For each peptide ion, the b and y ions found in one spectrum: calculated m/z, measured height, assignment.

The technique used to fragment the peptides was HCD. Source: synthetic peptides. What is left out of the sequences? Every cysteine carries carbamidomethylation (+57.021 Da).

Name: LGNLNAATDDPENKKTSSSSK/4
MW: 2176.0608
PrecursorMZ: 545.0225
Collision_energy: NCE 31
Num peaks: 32
147.113 69 y1
171.113 245 b2
234.145 24 y2
285.156 193 b3
321.177 20 y3
398.210 187 y11³⁺
408.209 36 y4
436.553 28 y12³⁺
474.895 28 y13³⁺
483.764 83 y9²⁺
495.241 98 y5
508.578 159 y14³⁺
512.283 147 b5
532.257 124 y15³⁺
548.286 25 y10²⁺
555.936 36 y16³⁺
583.320 247 b6
593.950 32 y17³⁺
596.289 85 y6
596.812 999 y11²⁺
631.645 40 y18³⁺
654.326 283 y12²⁺
677.659 36 b20³⁺
688.666 65 y20³⁺
711.839 424 y13²⁺
724.384 57 y7
762.363 973 y14²⁺
797.881 376 y15²⁺
833.400 193 y16²⁺
890.421 166 y17²⁺
946.963 28 y18²⁺
1192.617 34 y11

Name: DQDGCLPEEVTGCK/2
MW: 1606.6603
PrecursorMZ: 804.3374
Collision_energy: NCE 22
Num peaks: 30
147.113 23 y1
244.093 178 b2
307.143 19 y2
359.120 107 b3
364.165 93 y3
416.141 50 b4
460.213 4 y8²⁺
465.213 167 y4
516.755 3 y9²⁺
564.281 58 y5
576.172 165 b5
596.770 5 y10²⁺
625.281 6 y11²⁺
682.795 48 y12²⁺
689.256 329 b6
693.324 49 y6
746.824 21 y13²⁺
786.309 16 b7
822.366 25 y7
915.351 14 b8
919.419 999 y8
1032.503 213 y9
1044.394 19 b9
1143.462 43 b10
1192.534 52 y10
1244.510 20 b11
1249.555 96 y11
1301.531 4 b12
1364.582 138 y12
1461.562 11 b13

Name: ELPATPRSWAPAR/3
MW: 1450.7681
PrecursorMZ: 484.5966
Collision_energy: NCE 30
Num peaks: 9
175.119 177 y1
243.134 75 b2
343.209 27 y3
414.246 29 y4
470.759 189 y8²⁺
521.283 244 y9²⁺
555.291 29 b10²⁺
556.802 393 y10²⁺
605.328 999 y11²⁺

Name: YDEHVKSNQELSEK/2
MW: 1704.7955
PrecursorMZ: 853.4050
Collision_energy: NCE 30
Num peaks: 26
147.113 175 y1
276.155 171 y2
279.098 62 b2
363.187 503 y3
476.271 308 y4
545.199 624 b4
605.314 107 y5
615.773 60 b10²⁺
644.267 648 b5
649.839 438 y11²⁺
672.315 66 b11²⁺
714.360 659 y12²⁺
715.831 86 b12²⁺
771.873 199 y13²⁺
772.362 201 b6
780.352 96 b13²⁺
847.416 108 y7
934.448 645 y8
973.437 42 b8
1062.543 999 y9
1101.496 58 b9
1161.611 426 y10
1230.539 97 b10
1298.670 68 y11
1343.623 226 b11
1559.697 54 b13

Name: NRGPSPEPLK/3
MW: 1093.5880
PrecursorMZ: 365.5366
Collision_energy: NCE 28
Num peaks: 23
136.079 11 b2²⁺
147.113 260 y1
164.590 34 b3²⁺
179.128 47 y3²⁺
213.116 40 b4²⁺
256.632 97 b5²⁺
260.197 130 y2
271.151 119 b2
292.176 429 y5²⁺
305.159 85 b6²⁺
328.173 642 b3
357.250 999 y3
369.680 16 b7²⁺
384.219 4 y7²⁺
418.206 3 b8²⁺
425.226 15 b4
486.292 94 y4
490.780 29 y9²⁺
512.258 602 b5
583.345 452 y5
609.310 2 b6
670.377 62 y6
738.353 22 b7

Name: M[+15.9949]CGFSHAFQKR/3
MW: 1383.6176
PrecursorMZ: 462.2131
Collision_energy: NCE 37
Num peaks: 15
175.119 486 y1
289.674 64 y4²⁺
303.214 130 y2
308.073 74 b2
325.193 112 y5²⁺
393.722 405 y6²⁺
431.272 258 y3
437.238 320 y7²⁺
510.772 39 y8²⁺
539.283 182 y9²⁺
578.341 758 y4
619.298 91 y10²⁺
649.378 999 y5
786.437 195 y6
873.469 182 y7

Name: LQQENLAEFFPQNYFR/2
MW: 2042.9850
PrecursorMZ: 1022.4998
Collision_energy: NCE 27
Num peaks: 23
175.119 55 y1
242.150 180 b2
322.187 77 y2
370.208 89 b3
485.251 100 y3
499.251 65 b4
599.294 67 y4
613.294 70 b5
726.378 145 b6
797.415 55 b7
824.405 999 y6
901.928 22 y14²⁺
926.458 48 b8
971.473 400 y7
1073.526 55 b9
1118.542 334 y8
1220.595 55 b10
1247.584 349 y9
1318.621 455 y10
1431.706 91 y11
1545.749 106 y12
1674.791 71 y13
1802.850 46 y14

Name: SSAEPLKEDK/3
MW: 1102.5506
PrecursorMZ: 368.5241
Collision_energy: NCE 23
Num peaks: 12
147.113 427 y1
175.071 166 b2
262.140 73 y2
365.211 594 y6²⁺
391.182 18 y3
429.732 51 y7²⁺
465.251 543 y8²⁺
508.767 999 y9²⁺
519.277 60 y4
632.361 26 y5
729.414 563 y6
858.457 59 y7

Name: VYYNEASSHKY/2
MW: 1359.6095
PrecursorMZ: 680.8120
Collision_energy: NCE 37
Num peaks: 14
182.081 96 y1
263.139 999 b2
310.176 537 y2
426.202 62 b3
447.235 653 y3
468.215 80 y8²⁺
534.267 283 y4
549.746 69 y9²⁺
621.299 342 y5
692.336 594 y6
821.379 376 y7
935.422 777 y8
1098.485 790 y9
1261.548 139 y10

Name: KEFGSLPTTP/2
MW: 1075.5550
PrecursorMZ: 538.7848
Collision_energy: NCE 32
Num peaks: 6
116.071 999 y1
217.118 214 y2
405.213 118 b3
662.351 407 b6
860.451 133 b8
961.499 173 b9

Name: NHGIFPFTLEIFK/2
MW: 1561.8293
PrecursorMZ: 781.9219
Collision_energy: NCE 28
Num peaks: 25
147.113 93 y1
252.109 999 b2
294.181 250 y2
309.131 382 b3
407.265 110 y3
422.215 448 b4
514.272 17 b9²⁺
536.308 66 y4
569.283 311 b5
578.793 95 b10²⁺
635.335 9 b11²⁺
649.392 32 y5
724.900 288 y12²⁺
750.440 83 y6
813.404 32 b7
897.508 15 y7
914.452 34 b8
994.561 623 y8
1027.536 34 b9
1141.629 568 y9
1156.579 135 b10
1254.713 137 y10
1269.663 88 b11
1311.735 686 y11
1416.731 29 b12

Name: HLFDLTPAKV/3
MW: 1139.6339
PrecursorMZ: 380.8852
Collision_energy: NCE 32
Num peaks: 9
118.086 60 y1
207.639 199 y4²⁺
246.181 429 y2
251.150 608 b2
317.218 222 y3
398.219 147 b3
414.271 629 y4
513.246 999 b4
626.330 254 b5

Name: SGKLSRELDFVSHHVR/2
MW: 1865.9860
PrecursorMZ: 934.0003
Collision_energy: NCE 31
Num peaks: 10
175.119 999 y1
273.156 109 b3
274.187 171 y2
386.240 275 b4
411.246 191 y3
548.305 135 y4
635.337 190 y5
728.881 86 b13²⁺
797.926 280 y13²⁺
881.474 647 y7